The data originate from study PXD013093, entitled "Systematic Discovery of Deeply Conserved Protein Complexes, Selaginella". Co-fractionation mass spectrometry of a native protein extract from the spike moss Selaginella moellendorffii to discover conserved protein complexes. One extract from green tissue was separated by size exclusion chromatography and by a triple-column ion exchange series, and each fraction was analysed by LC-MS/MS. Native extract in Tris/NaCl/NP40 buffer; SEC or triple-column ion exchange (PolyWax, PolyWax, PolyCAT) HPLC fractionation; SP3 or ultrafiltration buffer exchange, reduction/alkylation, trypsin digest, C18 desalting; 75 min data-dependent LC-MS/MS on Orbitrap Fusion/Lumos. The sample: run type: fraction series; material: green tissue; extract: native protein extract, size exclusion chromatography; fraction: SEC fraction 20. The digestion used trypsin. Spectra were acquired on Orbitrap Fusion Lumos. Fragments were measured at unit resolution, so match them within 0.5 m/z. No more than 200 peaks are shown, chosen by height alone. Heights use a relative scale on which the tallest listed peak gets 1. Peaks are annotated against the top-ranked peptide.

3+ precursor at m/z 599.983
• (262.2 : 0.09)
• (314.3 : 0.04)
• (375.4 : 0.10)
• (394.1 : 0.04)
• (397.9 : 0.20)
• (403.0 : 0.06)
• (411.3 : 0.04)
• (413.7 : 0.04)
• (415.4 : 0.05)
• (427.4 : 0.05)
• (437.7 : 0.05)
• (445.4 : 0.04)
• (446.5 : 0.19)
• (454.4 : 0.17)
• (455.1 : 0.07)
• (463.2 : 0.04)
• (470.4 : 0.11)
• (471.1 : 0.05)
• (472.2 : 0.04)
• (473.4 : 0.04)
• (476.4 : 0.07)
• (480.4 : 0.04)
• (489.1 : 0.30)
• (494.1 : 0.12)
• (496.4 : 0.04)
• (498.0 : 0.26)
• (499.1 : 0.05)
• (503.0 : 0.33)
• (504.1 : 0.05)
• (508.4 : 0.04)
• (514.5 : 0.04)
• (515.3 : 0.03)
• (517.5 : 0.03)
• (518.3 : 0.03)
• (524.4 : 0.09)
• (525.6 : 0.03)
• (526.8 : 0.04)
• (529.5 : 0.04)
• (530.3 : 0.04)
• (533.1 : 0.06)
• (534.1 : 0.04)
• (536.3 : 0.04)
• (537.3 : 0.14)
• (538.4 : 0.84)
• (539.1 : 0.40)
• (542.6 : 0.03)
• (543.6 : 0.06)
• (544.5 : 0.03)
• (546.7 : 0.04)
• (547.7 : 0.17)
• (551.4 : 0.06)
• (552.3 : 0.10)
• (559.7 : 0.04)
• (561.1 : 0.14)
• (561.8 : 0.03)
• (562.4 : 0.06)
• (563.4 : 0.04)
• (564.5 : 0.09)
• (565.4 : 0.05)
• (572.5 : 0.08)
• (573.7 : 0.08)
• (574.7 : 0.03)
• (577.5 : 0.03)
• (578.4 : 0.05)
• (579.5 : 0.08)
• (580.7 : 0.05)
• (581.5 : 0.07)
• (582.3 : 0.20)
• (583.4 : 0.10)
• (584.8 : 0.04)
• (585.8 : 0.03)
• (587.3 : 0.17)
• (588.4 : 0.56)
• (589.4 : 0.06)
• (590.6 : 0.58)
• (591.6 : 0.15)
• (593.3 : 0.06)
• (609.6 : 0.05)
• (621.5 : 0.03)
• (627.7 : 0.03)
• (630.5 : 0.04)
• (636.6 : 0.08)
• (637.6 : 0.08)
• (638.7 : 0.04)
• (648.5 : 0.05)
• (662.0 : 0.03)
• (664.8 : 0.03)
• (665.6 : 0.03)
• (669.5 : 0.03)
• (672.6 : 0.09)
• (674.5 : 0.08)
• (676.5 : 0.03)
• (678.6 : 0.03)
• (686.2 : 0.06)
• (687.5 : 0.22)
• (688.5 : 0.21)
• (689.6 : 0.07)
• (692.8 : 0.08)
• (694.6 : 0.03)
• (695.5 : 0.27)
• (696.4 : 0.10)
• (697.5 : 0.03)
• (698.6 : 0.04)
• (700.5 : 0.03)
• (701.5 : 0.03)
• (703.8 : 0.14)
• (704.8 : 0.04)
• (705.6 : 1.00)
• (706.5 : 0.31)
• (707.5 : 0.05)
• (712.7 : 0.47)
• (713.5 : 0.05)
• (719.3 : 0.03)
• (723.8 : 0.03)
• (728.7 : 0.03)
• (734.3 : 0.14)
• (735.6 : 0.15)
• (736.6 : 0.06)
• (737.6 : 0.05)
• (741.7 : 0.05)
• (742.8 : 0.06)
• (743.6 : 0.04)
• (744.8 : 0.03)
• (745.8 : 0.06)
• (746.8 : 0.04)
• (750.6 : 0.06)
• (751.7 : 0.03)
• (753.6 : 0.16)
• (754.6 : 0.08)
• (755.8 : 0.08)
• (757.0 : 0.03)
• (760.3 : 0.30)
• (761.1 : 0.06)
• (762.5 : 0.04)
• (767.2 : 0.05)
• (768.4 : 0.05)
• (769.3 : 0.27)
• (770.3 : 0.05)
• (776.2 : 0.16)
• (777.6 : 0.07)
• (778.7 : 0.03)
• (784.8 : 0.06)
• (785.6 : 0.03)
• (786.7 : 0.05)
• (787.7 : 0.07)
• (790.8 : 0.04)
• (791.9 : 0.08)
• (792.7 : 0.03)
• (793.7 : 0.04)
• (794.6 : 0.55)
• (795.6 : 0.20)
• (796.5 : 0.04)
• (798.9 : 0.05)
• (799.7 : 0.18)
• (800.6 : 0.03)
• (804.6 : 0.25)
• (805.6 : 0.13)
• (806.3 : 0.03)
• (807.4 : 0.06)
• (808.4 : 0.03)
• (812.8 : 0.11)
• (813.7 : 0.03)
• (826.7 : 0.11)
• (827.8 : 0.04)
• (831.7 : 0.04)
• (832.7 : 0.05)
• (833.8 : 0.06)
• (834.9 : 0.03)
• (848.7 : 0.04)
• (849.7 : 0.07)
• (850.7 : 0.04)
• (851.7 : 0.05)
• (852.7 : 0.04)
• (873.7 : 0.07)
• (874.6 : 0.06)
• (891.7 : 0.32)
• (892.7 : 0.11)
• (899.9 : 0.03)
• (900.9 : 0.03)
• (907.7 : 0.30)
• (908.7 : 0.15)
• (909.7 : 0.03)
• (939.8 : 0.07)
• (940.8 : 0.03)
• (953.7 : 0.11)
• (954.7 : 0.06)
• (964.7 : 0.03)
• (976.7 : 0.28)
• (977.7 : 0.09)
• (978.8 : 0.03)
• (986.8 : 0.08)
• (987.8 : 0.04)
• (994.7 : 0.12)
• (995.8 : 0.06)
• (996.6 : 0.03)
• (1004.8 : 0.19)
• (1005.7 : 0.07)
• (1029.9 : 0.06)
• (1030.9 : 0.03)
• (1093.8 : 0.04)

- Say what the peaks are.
  262.2 [y2 +SR]; 375.4 [y3 +L]; 476.4 [y4 +T]; 590.6 [y5 +N]; 705.6 [y6 +D]; 804.6 [y7 +V]; 891.7 [y8 +S]; 446.5 [y8^2]; 1004.8 [y9 +L]; 503.0 [y9^2]; 314.3 [b3 +SPE]; 582.3 [b6 +PGN]; 695.5 [b7 +L]; 794.6 [b8 +V]; 397.9 [b8^2]; 907.7 [b9 +L]; 454.4 [b9^2]; 994.7 [b10 +S]; 498.0 [b10^2]; 1093.8 [b11 +V]; 547.7 [b11^2]; 712.7 [b14^2 +DNT]; 769.3 [b15^2 +L]; 812.8 [b16^2 +S]; 572.5 [y5-H2O]; 687.5 [y6-H2O]; 564.5 [b6-H2O]; 976.7 [b10-H2O]; 489.1 [b10-H2O^2]; 538.4 [b11-H2O^2]; 760.3 [b15-H2O^2]; 583.4 [b6 iso1]; 591.6 [y5 iso1]; 696.4 [b7 iso1]; 706.5 [y6 iso1]; 795.6 [b8 iso1]; 805.6 [y7 iso1]; 892.7 [y8 iso1]; 908.7 [b9 iso1]; 977.7 [b10-H2O iso1]; 995.8 [b10 iso1]; 1005.7 [y9 iso1]

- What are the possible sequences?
  SPEPGNLVLSVDNTLSR, 99%

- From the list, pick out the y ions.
  y2, y3, y4, y5, y6, y7, y8 and y9.

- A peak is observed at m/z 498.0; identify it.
  m/z 498.0 is labelled b10^2, which refers to the first 10 residues (SPEPGNLVLS), charge 2+.

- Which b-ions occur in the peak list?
  b3, b6, b7, b8, b9, b10, b11, b14, b15 and b16.